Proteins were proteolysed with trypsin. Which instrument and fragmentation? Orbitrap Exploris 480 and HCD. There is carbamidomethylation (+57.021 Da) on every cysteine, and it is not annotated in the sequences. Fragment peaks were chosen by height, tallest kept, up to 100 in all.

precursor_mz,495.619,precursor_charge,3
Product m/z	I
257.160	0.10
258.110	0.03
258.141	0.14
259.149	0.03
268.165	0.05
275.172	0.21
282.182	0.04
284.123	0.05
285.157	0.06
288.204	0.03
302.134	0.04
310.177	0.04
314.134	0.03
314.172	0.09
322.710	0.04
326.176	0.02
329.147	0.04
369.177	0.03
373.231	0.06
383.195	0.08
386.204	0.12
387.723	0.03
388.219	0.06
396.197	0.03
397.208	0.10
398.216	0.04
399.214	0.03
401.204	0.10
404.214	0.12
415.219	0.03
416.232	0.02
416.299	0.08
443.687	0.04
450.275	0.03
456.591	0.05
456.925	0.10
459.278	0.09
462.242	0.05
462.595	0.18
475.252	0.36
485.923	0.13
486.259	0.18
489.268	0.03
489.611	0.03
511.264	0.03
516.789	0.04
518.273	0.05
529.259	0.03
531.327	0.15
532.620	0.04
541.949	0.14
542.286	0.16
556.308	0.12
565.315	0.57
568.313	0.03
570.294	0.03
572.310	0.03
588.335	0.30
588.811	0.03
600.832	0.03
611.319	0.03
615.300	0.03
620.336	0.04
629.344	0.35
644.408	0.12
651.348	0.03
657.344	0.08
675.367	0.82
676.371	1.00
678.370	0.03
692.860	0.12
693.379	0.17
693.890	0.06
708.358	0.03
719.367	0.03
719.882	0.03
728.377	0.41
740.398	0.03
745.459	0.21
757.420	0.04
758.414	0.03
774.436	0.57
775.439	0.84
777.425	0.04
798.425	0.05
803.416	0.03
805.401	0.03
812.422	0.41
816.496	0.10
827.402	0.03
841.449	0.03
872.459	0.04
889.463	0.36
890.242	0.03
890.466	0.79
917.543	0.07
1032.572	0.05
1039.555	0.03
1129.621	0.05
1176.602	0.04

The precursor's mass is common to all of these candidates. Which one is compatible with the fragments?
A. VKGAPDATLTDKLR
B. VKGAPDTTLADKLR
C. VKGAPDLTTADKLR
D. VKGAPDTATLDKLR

Which one? D, VKGAPDTATLDKLR. Tally of matched b and y ions: 16 for A, 14 for B, 13 for C and 19 for D.

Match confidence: confident, 99%
Ions assigned:
* 257.160 = y4-H2O++
* 268.165 = b3-NH3
* 284.123 = APD internal
* 288.204 = y2
* 314.134 = PDT internal
* 322.710 = y5++
* 326.176 = b7-H2O++
* 373.231 = y6++
* 416.299 = y3
* 450.275 = y8-H2O++
* 459.278 = y8++
* 462.595 = y13+++
* 489.611 = precursor-H2O+++
* 516.789 = y9++
* 531.327 = y4
* 556.308 = y10-H2O++
* 565.315 = y10++
* 568.313 = b6
* 600.832 = y11++
* 620.336 = y12-H2O++
* 629.344 = y12++
* 644.408 = y5
* 651.348 = b7-H2O
* 740.398 = b8
* 745.459 = y6
* 816.496 = y7
* 841.449 = b9
* 917.543 = y8
* 1032.572 = y9
* 1129.621 = y10
Likely also present: VDVSLAEQK (2+, m/z 494.77): y2 275.172, b3 314.172, b4 401.204, y3 404.214, y4 475.252, y5 588.335, y6 675.367, y7 774.436, y8 889.463